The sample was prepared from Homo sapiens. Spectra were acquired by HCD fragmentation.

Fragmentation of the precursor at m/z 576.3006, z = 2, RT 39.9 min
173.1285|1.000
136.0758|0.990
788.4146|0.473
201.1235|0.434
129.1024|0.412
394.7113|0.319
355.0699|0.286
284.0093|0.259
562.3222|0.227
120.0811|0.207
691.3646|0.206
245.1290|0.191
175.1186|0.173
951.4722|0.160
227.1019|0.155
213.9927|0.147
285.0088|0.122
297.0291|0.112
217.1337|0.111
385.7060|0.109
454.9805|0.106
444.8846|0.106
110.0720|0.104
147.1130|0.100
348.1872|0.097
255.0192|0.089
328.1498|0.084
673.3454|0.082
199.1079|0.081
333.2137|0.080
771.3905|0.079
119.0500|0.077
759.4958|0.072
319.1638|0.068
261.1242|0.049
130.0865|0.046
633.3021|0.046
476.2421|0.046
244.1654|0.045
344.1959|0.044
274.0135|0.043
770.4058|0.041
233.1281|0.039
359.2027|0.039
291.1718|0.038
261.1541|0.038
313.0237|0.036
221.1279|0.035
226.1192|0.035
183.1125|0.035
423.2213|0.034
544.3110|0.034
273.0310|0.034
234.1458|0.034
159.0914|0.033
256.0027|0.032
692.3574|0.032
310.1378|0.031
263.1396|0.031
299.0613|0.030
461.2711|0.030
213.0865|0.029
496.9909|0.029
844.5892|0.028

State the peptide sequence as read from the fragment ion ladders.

A neutral mass of 1150.587 Da follows from the precursor at m/z 576.3006 with charge 2+.

y series read C-terminus first; origin at water plus a proton (19.018):
y1 147.1130: +128.0952 = K
y2 261.1541: +114.0411 = N
y3 348.1872: +87.0331 = S
y4 461.2711: +113.0839 = L/I
y5 562.3222: +101.0511 = T
y6 691.3646: +129.0424 = E
y7 788.4146: +97.0500 = P
y8 951.4722: +163.0576 = Y
Between the last y ion and the whole peptide (MH+): 200.12 = tentatively L/I + S, or T + V, order unknown

From these steps alone: <gap 200.12>YPETLSNK. L is written for L/I.

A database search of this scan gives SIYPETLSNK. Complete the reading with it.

The gap of 200.12 is SI, calculated 200.116.
Total: 1150.587 Da calculated, 1150.587 Da from the precursor.

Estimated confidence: near certain
Assignments: [(129.10, "y1-H2O"), (130.09, "y1-NH3"), (136.08, "imm Y"), (147.11, "y1"), (173.13, "a2"), (183.11, "b2-H2O"), (199.11, "internal-PE-CO"), (201.12, "b2"), (227.10, "internal-PE"), (233.13, "internal-YP-CO"), (261.12, "internal-YP"), (261.15, "y2"), (310.14, "internal-PET-H2O"), (328.15, "internal-PET"), (348.19, "y3"), (385.71, "y7-H2O++"), (394.71, "y7++"), (461.27, "y4"), (476.24, "y8++"), (544.31, "y5-H2O"), (562.32, "y5"), (673.35, "y6-H2O"), (691.36, "y6"), (770.41, "y7-H2O"), (771.39, "y7-NH3"), (788.41, "y7"), (951.47, "y8")]